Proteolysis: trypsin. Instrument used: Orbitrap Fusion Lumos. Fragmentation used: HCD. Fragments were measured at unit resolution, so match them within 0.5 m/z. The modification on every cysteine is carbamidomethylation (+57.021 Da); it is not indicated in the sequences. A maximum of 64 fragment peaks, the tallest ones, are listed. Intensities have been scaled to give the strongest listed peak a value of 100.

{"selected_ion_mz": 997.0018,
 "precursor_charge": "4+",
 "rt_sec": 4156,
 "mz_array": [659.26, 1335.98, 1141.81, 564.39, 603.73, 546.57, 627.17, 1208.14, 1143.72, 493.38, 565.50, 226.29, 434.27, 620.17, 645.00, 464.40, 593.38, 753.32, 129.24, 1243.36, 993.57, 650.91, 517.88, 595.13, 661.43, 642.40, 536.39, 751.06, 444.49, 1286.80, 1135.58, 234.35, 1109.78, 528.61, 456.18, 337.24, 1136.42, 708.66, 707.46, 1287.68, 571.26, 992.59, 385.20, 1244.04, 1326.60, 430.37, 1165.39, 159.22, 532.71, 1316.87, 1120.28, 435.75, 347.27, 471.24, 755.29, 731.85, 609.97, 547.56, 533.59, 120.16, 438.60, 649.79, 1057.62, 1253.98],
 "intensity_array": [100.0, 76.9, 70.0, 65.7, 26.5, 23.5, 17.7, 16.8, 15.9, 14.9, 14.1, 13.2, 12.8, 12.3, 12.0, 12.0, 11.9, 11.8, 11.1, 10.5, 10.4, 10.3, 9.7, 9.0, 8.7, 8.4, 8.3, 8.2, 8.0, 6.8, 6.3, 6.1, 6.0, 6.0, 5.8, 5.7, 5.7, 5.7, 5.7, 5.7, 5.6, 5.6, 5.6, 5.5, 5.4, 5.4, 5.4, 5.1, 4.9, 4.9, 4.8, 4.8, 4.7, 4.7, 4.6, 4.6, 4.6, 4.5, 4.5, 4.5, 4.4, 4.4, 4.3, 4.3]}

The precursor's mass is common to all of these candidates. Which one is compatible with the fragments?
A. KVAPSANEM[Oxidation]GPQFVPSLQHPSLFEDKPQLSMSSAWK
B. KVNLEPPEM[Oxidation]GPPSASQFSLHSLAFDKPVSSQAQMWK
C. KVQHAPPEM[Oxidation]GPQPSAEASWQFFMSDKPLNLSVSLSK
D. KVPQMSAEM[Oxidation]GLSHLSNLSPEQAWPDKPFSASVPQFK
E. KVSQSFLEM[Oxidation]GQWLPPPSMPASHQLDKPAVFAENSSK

C = KVQHAPPEM[Oxidation]GPQPSAEASWQFFMSDKPLNLSVSLSK.

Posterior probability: 0.98
Matched peaks:
y3 347.27
y4 434.27
y10 1057.62
y11++ 593.38
y12++ 650.91
y22++ 1243.36
y23++ 1286.80
b4 493.38
b5 564.39
b6 661.43
b8++ 444.49
b9++ 517.88
b10++ 546.57
b11++ 595.13
b12++ 659.26
b13++ 707.46
b14++ 751.06
y1-H2O 129.24
a5 536.39
prec-H2O++++ 992.59
imm(F) 120.16
imm(W) 159.22
b5 isotope 565.50